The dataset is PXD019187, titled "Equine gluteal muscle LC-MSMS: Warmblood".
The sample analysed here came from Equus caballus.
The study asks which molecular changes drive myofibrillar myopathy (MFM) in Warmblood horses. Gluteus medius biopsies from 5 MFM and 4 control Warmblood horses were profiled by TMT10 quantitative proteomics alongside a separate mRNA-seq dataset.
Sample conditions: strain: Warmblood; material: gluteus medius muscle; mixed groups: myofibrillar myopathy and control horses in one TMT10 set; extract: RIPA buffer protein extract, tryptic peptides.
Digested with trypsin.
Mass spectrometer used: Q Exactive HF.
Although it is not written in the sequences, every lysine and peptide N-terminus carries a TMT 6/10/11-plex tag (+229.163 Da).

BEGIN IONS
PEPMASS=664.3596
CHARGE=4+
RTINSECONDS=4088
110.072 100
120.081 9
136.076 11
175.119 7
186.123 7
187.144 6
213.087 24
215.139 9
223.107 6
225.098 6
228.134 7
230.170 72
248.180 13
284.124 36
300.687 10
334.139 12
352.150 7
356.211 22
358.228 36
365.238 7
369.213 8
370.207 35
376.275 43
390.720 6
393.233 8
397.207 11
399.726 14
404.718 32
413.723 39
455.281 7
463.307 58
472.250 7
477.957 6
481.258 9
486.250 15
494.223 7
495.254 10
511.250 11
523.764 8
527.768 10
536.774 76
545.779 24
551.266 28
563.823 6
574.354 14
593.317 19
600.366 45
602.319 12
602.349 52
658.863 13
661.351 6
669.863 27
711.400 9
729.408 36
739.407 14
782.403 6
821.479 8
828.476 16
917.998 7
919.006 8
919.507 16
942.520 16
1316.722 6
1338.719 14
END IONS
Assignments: 110.072 = immonium H; 120.081 = immonium F; 136.076 = immonium Y; 187.144 = int(TL-28); 213.087 = int(PD); 215.139 = int(TL); 225.098 = int(HS); 228.134 = int(LN); 230.170 = whole tag; 284.124 = int(PDA); 300.687 = y3(2+); 334.139 = int(SYT-18); 352.150 = int(SYT); 358.228 = b1; 370.207 = b4(2+); 376.275 = y1; 397.207 = int(LPDA); 404.718 = b5-18(2+); 413.723 = b5(2+); 455.281 = b2; 463.307 = y2; 486.250 = b6-18(2+); 495.254 = b6(2+); 511.250 = int(PDALN); 536.774 = b7-18(2+); 545.779 = b7(2+); 563.823 = y8(2+); 574.354 = a3; 593.317 = b8-18(2+); 600.366 = y3; 602.319 = b8(2+); 602.349 = b3; 658.863 = b9(2+); 661.351 = y10-17(2+); 669.863 = y10(2+); 711.400 = y4-18; 729.408 = y4; 739.407 = b4; 828.476 = y5; 942.520 = y6; 1316.722 = b9; 1338.719 = y10
Peptide call: QPFHSYTLLPDALNVEHSK
How sure: 99%
Chemical formula: C116[13C]8H190N28[15N]2O34 | Calculated mass: 2653.4270 Da | Precursor mass error: -6.7 ppm | Share of listed intensity explained: 82% | Bonds covered: 16 of 18 | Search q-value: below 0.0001 | Protein: Nebulin (NEB, F6U1P4) | Organism: Equus caballus | Observed mass: 2653.409 Da | Stretches of unproven order: P10-D11, A12-L13